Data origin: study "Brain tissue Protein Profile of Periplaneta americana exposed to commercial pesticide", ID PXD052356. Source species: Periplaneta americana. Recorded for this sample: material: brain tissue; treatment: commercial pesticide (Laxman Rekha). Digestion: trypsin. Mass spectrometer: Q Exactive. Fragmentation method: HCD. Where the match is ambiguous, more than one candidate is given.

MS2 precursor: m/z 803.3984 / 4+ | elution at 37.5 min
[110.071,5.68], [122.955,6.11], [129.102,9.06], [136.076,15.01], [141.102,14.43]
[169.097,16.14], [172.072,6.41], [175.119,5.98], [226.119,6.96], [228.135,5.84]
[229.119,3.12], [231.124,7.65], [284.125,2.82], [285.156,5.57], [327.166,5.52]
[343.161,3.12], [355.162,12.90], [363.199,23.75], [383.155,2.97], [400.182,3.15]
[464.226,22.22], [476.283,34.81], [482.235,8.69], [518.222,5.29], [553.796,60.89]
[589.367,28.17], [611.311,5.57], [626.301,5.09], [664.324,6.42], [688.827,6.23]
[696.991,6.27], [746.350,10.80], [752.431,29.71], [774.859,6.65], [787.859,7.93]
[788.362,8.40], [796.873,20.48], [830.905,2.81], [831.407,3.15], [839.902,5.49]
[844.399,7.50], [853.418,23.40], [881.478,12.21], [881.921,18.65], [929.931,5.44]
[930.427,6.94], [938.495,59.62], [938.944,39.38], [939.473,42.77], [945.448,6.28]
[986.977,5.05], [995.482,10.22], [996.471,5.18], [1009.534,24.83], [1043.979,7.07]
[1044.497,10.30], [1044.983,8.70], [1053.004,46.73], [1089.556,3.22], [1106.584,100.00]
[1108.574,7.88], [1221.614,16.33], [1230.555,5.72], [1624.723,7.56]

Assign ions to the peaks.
{"175.12": "y1", "363.20": "y3", "476.28": "y4", "589.37": "y5", "752.43": "y6", "881.48": "y7", "938.50": "y8", "1009.53": "y9", "1106.58": "y10", "553.80": "y10++", "1221.61": "y11", "611.31": "y11++", "482.24": "b4", "226.12": "b6+++", "746.35": "b13++", "796.87": "b14++", "853.42": "b15++", "881.92": "b16++", "938.94": "b17++", "626.30": "b17+++", "995.48": "b18++", "1053.00": "b19++", "1089.56": "y10-NH3", "327.17": "b3-H2O", "464.23": "b4-H2O", "787.86": "b14-H2O++", "788.36": "b14-NH3++", "929.93": "b17-H2O++", "930.43": "b17-NH3++", "986.98": "b18-NH3++", "1044.50": "b19-NH3++", "141.10": "int(PA-CO)", "169.10": "int(PA)", "172.07": "int(GN)", "228.14": "int(NL)", "229.12": "int(LD)", "284.13": "int(DPA)", "285.16": "int(LGN)", "343.16": "int(NLD)", "355.16": "int(PAGE)", "400.18": "int(GNLD)", "518.22": "int(PAGEY)", "110.07": "immonium H", "136.08": "immonium Y"}

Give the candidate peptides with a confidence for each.
TDKHPPKDWGDVDTLGNLDPAGEYIISTR
Reliability: firm, 99%
Lower-ranked matches: none found

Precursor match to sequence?
Referenced to the computed m/z of 803.3980, the error is +0.5 ppm.